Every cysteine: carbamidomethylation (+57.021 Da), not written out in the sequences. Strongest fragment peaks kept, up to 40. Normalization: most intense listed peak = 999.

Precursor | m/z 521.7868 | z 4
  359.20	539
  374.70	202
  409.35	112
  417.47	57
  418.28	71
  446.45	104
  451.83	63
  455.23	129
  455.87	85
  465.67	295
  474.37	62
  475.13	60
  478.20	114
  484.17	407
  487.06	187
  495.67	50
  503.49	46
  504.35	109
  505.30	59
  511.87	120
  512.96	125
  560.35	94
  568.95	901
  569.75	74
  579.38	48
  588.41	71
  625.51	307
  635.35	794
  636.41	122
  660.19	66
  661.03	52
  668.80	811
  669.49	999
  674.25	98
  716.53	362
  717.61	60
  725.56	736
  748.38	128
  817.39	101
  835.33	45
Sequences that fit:
1. RSDYILSLNIPLHEATNK 90%
Modifications: none; Theoretical neutral mass: 2083.1062 Da; Bonds covered: 7 of 17; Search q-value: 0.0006; Protein: Ubiquitin carboxyl-terminal hydrolase (Os01g0177200, Q0JQ79); Residues: 458-475; Organism: Oryza sativa; Observed mass: 2083.118 Da; Order not shown by the fragments: R1-D3, Y4-I5, P11-K18
Labelled peaks: 359.20 b3; 374.70 b6(2+); 418.28 b7(2+); 455.23 y8(2+); 484.17 y13(3+); 504.35 b4-H2O; 511.87 y9(2+); 568.95 y10(2+); 579.38 b10-H2O(2+); 588.41 b10(2+); 625.51 y11(2+); 635.35 b5; 636.41 b5 isotope; 668.80 y12(2+); 725.56 y13(2+); 748.38 b6; 817.39 b7-H2O or b14-H2O(2+); 835.33 b7

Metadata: The biological material was derived from Oryza sativa. The sample: material: undifferentiated cultured cells; extract: tryptic digest; fraction: IEF fraction 4. Digested with trypsin. Spectra were acquired on LTQ Orbitrap. The fragment scans are low resolution (about ±0.5 m/z).